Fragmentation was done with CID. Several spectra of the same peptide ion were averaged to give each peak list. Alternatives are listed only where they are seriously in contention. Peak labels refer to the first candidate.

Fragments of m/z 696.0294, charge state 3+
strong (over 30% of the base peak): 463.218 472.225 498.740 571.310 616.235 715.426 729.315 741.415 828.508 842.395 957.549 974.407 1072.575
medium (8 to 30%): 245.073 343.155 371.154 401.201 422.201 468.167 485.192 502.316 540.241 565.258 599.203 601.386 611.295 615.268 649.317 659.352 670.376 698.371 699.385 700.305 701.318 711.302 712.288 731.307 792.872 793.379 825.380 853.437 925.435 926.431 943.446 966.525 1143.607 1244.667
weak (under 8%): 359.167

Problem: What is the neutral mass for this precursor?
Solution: It is 2085.066 Da, since (m/z − 1.00728) × 3 gives that value.

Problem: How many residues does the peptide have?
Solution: Residue count: 19.

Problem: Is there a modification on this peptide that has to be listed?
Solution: No, nothing to report.

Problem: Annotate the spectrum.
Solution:
502.316	y4
601.386	y5 +V
715.426	y6 +N
828.508	y7 +L
957.549	y8 +E
1072.575	y9 +D
1143.607	y10 +A
1244.667	y11 +T
485.192	b5
616.235	b6 +M
729.315	b7 +L
842.395	b8 +L
943.446	b9 +T
670.376	y12-H2O++
468.167	b5-NH3
599.203	b6-NH3
711.302	b7-H2O
712.288	b7-NH3
825.380	b8-NH3
925.435	b9-H2O
701.318	a7
245.073	int DE
343.155	int NVE
371.154	int PSAD
401.201	int LTAD
615.268	int PSADML
926.431	b9-H2O M+1

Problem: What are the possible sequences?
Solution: NPSADMLLTADELNVELIK
P(correct): 0.99

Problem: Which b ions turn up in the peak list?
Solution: b5, b6, b7, b8 and b9.

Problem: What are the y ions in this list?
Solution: y4, y5, y6, y7, y8, y9, y10 and y11.